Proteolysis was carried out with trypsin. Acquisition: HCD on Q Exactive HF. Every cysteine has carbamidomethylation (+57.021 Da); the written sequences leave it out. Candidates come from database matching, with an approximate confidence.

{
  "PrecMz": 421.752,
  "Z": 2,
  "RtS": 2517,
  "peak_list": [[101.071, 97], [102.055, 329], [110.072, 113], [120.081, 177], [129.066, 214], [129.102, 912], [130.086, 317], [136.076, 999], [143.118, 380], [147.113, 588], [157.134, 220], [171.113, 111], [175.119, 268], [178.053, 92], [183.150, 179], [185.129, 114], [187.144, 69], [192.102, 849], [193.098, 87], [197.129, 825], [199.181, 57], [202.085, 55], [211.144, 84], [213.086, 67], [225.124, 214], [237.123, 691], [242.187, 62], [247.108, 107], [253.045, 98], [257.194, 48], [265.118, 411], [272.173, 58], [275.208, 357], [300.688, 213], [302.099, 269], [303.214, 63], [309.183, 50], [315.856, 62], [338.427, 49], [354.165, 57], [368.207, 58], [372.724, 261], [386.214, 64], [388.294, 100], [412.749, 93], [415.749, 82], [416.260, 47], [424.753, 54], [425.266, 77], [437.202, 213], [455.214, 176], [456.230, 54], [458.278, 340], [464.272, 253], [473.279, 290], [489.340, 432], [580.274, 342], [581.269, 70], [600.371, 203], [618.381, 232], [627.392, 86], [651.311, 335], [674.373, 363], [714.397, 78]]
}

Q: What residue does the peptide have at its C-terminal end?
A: Lysine, symbol K.

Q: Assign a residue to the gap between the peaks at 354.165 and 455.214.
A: With a residue mass of 101.048, threonine (T) matches the gap of 101.049.

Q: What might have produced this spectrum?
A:
1) (pyro)-QIETLKK | 0.99

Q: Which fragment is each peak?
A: 101.071 is immonium Q; 102.055 is immonium E; 129.102 is y(1)-H2O; 130.086 is y(1)-NH3; 147.113 is y(1); 197.129 is a(2); 225.124 is b(2); 275.208 is y(2); 300.688 is y(5)-H2O^2+; 354.165 is b(3); 388.294 is y(3); 412.749 is p-H2O^2+; 437.202 is b(4)-H2O; 455.214 is b(4); 489.340 is y(4); 600.371 is y(5)-H2O; 618.381 is y(5)

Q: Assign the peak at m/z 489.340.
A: Peak at m/z 489.340, assigned y(4): the last 4 residues (TLKK), charge 1+.

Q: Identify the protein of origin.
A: Septation ring formation regulator EzrA (ezrA, A0A3Q8C978, Liquorilactobacillus hordei), residues 387 to 393.